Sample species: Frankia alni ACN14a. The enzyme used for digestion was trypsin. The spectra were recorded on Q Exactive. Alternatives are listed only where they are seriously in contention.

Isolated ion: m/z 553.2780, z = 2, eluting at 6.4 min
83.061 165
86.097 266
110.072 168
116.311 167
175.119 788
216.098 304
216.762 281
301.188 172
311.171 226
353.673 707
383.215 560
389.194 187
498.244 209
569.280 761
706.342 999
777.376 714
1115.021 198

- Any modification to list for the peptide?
  No, nothing to report.

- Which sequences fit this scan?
  GASLAHADAHR (firm)

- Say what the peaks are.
  86.097 is Imm-L/I, 110.072 is Imm-H, 175.119 is y1, 216.098 is b3, 311.171 is b4-H2O, 353.673 is y6++, 383.215 is y3, 389.194 is y7++, 498.244 is y4, 569.280 is y5, 706.342 is y6, 777.376 is y7

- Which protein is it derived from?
  Uncharacterized protein (FRAAL0241, Q0RU26), residues 695 to 705.